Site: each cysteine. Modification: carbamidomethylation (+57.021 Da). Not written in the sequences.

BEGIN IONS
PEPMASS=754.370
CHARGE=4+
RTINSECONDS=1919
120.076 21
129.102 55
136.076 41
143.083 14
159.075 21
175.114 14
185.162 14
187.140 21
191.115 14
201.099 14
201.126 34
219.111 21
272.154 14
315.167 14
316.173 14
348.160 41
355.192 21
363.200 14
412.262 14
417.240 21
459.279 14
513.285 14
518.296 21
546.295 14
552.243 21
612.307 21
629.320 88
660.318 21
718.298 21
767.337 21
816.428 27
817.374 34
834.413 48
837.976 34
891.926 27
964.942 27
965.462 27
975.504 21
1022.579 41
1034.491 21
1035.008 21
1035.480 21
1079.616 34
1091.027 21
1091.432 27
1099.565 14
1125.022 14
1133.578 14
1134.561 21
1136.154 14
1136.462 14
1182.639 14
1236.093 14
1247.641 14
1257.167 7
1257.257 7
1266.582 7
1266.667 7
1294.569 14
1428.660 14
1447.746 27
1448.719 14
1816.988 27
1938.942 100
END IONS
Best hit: FAEVVNSSLEGVDGYSFEKDVLPDELR
Confidence in the match: 0.90
Mods: none | Molecular formula: C134H204N32O47 | Theoretical neutral mass: 3013.4557 Da | Bonds covered: 11 of 26
What each peak is:
ion	m/z
immonium Y	136.076
a2	191.115
b2-H2O	201.099
b2	219.111
y5²⁺	315.167
b3	348.160
y6-NH3²⁺	363.200
y3	417.240
a5	518.296
b5	546.295
y5-NH3	612.307
y5	629.320
b8-NH3	817.374
b8	834.413
y15²⁺	891.926
y18²⁺	1034.491
y19²⁺	1091.027
y20²⁺	1134.561
y12	1447.746
y17	1938.942

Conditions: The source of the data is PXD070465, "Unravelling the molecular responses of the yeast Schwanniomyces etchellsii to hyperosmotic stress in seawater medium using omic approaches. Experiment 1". The sample: organism: Schwanniomyces etchellsii; strain: CECT 11406; material: yeast cells. Digested with trypsin. MS/MS acquired on TripleTOF 6600+.